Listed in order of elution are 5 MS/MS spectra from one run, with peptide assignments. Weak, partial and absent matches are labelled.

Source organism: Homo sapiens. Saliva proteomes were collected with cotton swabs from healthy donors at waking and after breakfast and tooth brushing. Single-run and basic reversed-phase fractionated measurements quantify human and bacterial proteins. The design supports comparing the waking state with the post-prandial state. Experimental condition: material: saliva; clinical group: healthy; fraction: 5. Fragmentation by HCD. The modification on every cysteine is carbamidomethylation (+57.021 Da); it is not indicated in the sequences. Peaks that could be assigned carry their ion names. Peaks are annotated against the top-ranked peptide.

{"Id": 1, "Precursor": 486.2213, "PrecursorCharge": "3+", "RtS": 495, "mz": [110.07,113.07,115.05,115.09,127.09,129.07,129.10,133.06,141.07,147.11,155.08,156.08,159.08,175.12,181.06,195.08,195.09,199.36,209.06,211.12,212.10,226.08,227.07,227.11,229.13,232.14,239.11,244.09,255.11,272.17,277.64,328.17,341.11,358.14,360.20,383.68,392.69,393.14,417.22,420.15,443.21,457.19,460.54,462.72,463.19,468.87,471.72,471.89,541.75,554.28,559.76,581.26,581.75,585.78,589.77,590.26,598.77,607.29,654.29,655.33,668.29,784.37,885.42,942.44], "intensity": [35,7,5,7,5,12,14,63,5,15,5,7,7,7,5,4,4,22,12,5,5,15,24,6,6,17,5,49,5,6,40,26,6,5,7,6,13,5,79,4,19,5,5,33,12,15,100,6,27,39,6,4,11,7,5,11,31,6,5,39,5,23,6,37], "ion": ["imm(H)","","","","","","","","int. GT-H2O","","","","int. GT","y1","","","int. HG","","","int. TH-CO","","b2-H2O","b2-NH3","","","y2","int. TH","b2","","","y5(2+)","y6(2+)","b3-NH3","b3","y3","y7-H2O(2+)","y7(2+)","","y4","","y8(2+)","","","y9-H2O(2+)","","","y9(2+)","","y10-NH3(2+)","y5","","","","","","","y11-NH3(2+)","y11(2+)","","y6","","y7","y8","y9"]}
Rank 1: DQNR(+0.98)GTETHGQGR
Estimated confidence: confident
Molecular formula: C55H89N23O24 | Stretches of unproven order: D1-Q2

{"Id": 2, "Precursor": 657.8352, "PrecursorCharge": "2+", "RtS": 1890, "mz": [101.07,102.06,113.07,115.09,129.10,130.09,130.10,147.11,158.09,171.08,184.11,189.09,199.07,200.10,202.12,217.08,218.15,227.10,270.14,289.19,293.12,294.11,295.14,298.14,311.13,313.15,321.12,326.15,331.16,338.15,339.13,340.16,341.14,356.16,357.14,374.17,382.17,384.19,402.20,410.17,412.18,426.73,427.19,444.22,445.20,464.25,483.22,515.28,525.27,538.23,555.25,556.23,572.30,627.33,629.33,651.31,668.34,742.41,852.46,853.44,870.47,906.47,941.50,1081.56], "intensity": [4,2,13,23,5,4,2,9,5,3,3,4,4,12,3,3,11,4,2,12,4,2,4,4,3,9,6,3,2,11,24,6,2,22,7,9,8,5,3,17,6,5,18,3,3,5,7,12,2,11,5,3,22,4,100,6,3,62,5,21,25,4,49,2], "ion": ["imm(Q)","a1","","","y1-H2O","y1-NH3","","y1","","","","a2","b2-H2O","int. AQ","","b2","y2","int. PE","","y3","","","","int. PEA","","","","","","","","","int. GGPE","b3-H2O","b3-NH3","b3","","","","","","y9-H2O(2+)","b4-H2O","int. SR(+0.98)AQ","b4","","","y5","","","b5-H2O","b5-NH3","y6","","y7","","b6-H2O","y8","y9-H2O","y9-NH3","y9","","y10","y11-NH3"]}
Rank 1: ESR(+0.98)AQLGGPEAAK
Estimated confidence: confident
Molecular formula: C54H91N17O21 | Stretches of unproven order: E1-S2, P9-E10

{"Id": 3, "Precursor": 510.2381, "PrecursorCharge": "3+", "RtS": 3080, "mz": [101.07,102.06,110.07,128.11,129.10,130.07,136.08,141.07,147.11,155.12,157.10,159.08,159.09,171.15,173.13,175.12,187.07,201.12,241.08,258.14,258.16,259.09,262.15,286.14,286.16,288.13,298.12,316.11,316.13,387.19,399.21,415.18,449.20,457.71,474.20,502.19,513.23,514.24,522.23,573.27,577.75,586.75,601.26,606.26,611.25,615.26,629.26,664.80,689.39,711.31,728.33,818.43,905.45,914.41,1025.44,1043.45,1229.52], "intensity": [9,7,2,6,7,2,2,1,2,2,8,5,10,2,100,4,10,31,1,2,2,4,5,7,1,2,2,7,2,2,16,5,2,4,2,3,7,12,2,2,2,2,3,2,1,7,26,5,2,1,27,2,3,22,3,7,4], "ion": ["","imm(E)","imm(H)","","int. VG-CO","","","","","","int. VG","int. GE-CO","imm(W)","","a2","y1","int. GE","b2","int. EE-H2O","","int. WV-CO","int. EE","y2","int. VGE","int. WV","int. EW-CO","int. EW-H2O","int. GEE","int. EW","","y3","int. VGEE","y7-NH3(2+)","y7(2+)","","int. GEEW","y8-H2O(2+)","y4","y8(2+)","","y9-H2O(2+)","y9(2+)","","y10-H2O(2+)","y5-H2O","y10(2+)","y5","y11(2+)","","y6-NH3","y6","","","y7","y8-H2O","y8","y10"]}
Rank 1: TVVGEEWVDDHSR
Estimated confidence: confident
Molecular formula: C65H97N19O24 | Stretches of unproven order: T1-V2

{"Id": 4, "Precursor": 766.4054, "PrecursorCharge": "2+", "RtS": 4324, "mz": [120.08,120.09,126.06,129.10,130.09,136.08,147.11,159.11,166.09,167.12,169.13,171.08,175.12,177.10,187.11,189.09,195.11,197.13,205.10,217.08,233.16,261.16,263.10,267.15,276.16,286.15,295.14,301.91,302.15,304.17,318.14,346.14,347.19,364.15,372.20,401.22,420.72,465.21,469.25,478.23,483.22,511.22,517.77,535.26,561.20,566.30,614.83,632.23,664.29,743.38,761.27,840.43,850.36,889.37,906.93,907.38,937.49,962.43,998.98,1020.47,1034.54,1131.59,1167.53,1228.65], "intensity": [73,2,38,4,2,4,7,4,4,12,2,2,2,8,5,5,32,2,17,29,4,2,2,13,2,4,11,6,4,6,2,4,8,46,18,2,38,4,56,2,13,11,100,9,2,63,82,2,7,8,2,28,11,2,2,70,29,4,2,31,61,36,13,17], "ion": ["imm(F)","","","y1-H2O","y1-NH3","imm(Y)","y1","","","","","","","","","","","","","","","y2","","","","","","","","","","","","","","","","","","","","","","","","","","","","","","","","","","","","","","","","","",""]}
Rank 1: (+43.01)-PYPPPPRFLYNK
Estimated confidence: tentative

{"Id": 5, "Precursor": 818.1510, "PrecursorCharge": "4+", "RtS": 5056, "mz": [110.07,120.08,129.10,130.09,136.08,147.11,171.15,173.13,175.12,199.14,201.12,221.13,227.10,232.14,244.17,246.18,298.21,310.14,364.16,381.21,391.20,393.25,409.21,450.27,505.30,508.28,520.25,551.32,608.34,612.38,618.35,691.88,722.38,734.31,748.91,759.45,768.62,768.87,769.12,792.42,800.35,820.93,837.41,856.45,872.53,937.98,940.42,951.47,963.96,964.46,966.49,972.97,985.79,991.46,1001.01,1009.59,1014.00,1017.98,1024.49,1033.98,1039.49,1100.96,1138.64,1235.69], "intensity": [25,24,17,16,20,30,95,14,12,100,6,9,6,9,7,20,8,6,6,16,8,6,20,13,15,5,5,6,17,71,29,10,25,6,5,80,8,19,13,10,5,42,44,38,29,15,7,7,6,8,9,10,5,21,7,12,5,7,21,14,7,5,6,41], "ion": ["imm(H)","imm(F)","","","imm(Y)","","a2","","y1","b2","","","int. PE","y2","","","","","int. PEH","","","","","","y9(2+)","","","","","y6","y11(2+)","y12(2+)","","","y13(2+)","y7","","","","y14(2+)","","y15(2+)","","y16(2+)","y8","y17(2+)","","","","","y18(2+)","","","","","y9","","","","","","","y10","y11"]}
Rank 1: VVCDNGTGFVKCGYAGSNFPEHIFPALVGR via the M+1 peak
Estimated confidence: leaning
Could also be: VVCDN(+0.98)GTGFVKCGYAGSNFPEHIFPALVGR (doubtful)